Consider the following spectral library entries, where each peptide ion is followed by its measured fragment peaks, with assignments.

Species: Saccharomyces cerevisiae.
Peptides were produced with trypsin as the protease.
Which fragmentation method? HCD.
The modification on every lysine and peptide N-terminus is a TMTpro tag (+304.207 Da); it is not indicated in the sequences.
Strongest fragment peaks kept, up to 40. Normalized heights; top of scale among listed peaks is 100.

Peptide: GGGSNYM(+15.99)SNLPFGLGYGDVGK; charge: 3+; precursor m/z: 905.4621
136.076  47% "imm Y"
178.392  23%
178.398  62%
217.133  28% "int(PF-CO)"
245.128  25% "int(PF)"
302.150  48% "int(PFG)"
305.214  12% "cleaved tag"
387.239  20%
406.715  12%
420.712  33%
444.260  12%
451.320  27% "y1"
494.230  24%
508.341  100% "y2"
528.740  13%
563.310  14% "b4"
607.410  45% "y3"
619.310  14%
651.309  28%
677.353  81% "b5"
707.890  14%
722.437  17% "y4"
779.458  67% "y5"
807.366  12%
812.422  24% "a6"
840.416  74% "b6"
923.454  12% "b7-CH4SO"
942.521  20% "y6"
987.450  18% "b7"
999.543  66% "y7"
1112.626  12% "y8"
1124.527  25% "b9-CH4SO"
1169.645  26% "y9"
1188.525  36% "b9"
1237.610  15% "b10-CH4SO"
1238.616  21% "b10-CH4SO isotope"
1273.618  21% "a10"
1301.612  45% "b10"
1413.769  39% "y11"
1414.774  47% "y11 isotope"
Assignment confidence: 99%

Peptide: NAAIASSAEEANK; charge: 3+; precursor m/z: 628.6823
159.076  6% "int(AS)"
178.396  23%
201.087  11% "int(AE)"
210.087  8%
228.097  8%
230.169  5%
241.081  5% "int(EE-H2O)"
259.092  7% "int(EE)"
281.169  16%
288.118  5% "int(SAE)"
305.214  13% "cleaved tag"
312.119  5% "int(AEE-H2O)"
330.129  6% "int(AEE)"
337.711  49%
373.230  37%
376.251  8%
388.287  17%
407.741  9%
416.746  5%
419.257  5% "b1"
442.251  11%
451.257  7%
451.320  31% "y1"
486.774  5%
490.294  19% "b2"
548.335  6% "y2-NH3"
561.331  100% "b3"
565.362  44% "y2"
636.399  35% "y3"
674.415  54% "b4"
745.452  34% "b5"
765.441  15% "y4"
814.472  7% "b6-H2O"
832.484  14% "b6"
894.484  10% "y5"
901.505  11% "b7-H2O"
919.515  7% "b7"
965.520  5% "y6"
972.540  5% "b8-H2O"
990.551  5% "b8"
Assignment confidence: 99%

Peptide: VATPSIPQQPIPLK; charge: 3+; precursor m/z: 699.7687
110.071  6%
136.076  5%
178.398  13%
183.149  15% "int(IP-CO)"
211.144  5% "int(IP)"
226.118  24% "int(PQ)"
230.170  6%
243.145  8%
305.214  6% "cleaved tag"
331.232  17% "y3 2+"
337.150  4%
354.177  31% "int(PQQ)"
404.283  9% "b1"
418.298  8%
451.320  39% "y1"
475.320  9% "b2"
526.290  5%
547.341  7%
564.404  13% "y2"
565.366  4%
576.368  28% "b3"
580.362  4%
660.455  5%
661.457  100% "y3"
710.404  17%
742.442  11% "b5-H2O"
754.904  5%
760.452  25% "b5"
774.540  4% "y4"
776.482  4%
779.462  5%
823.488  15%
845.541  11% "a6"
855.525  14% "b6-H2O"
871.593  17% "y5"
873.536  31% "b6"
903.928  6%
908.503  4%
937.531  10%
1306.659  4%
Assignment confidence: 99%